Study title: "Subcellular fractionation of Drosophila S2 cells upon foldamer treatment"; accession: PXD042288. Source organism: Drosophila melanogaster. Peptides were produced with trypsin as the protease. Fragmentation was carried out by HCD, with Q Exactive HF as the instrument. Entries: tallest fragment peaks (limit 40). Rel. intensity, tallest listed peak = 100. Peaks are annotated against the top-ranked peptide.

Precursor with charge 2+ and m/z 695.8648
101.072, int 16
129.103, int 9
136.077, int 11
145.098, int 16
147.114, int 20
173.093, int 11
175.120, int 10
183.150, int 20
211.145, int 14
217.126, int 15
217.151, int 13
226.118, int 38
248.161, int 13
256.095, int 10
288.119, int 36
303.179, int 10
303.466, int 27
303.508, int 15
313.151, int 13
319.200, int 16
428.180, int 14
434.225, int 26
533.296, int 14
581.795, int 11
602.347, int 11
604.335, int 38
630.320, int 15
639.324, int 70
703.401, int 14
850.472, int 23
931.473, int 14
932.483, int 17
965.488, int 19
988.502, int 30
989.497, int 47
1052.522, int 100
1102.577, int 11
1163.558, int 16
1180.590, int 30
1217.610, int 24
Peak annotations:
* 147.11 = y1
* 248.16 = y2
* 319.20 = y3
* 434.23 = y4
* 533.30 = y5
* 604.34 = y6
* 703.40 = y7
* 850.47 = y8
* 965.49 = y9
* 1052.52 = y10
* 1180.59 = y11
* 639.32 = y12²⁺
* 211.15 = b2
* 129.10 = y1-H2O
* 1163.56 = y11-NH3
* 581.80 = y11-H2O²⁺
* 630.32 = y12-H2O²⁺
* 183.15 = a2
* 145.10 = int(AT-CO)
* 173.09 = int(AT)
* 226.12 = int(PQ)
* 288.12 = int(DAT)
* 313.15 = int(PQS)
* 428.18 = int(PQSD)
* 101.07 = Q immonium
Sequences that fit:
1. LPQSDFVAVDATK, high
Modifications: none; Chemical formula: C62H99N15O21; Theoretical neutral mass: 1389.7140 Da; Mass error: +0.8 ppm; Share of listed intensity explained: 70%; Backbone bonds with an ion: 12 of 12; Precursor neutral mass: 1389.715 Da